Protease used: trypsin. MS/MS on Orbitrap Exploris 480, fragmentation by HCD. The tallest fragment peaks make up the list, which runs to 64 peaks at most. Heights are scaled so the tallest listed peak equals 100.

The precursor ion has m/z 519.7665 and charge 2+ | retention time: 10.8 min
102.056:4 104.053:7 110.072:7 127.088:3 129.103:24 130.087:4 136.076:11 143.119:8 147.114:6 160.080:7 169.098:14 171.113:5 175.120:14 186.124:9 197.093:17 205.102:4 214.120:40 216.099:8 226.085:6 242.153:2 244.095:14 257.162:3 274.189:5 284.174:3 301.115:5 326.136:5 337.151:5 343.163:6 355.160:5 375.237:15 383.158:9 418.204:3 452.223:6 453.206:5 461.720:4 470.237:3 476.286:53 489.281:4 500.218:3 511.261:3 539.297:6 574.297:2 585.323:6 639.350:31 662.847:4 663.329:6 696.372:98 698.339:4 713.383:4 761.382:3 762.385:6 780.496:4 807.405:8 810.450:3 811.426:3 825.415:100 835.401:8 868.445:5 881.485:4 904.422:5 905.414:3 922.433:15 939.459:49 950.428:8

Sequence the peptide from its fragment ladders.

The precursor, m/z 519.7665 with charge state 2+, has neutral mass 1037.518 Da.

Series: y; read from: C-terminus; start: water plus a proton (19.018):
y1 175.120: +156.102 = R
y2 274.189: +99.069 = V
y3 375.237: +101.048 = T
y4 476.286: +101.049 = T
y5 639.350: +163.064 = Y
y6 696.372: +57.022 = G
y7 825.415: +129.043 = E
y8 939.459: +114.044 = N
Whole peptide (MH+) minus the last y ion: 99.07 = V

b-ion ladder, read starting at the N-terminus, from a single proton (1.007):
b2 214.120: +213.113 = perhaps G + R, or N + V (order unknown)
b3 343.163: +129.043 = E

VNEGYTTVR, calculated mass 1037.514 Da, is the peptide that was matched.

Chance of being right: 99%
Fragment ions:
| m/z | ion |
|---|---|
| 175.12 | y1 +R |
| 274.19 | y2 +V |
| 375.24 | y3 +T |
| 476.29 | y4 +T |
| 639.35 | y5 +Y |
| 696.37 | y6 +G |
| 825.42 | y7 +E |
| 939.46 | y8 +N |
| 470.24 | y8(2+) |
| 214.12 | b2 +VN |
| 343.16 | b3 +E |
| 257.16 | y2-NH3 |
| 807.41 | y7-H2O |
| 922.43 | y8-NH3 |
| 461.72 | y8-NH3(2+) |
| 197.09 | b2-NH3 |
| 326.14 | b3-NH3 |
| 383.16 | b4-NH3 |
| 186.12 | a2 |
| 216.10 | int. NE-CO |
| 226.09 | int. NE-H2O |
| 244.10 | int. NE |
| 301.12 | int. NEG |
| 102.06 | imm(E) |
| 136.08 | imm(Y) |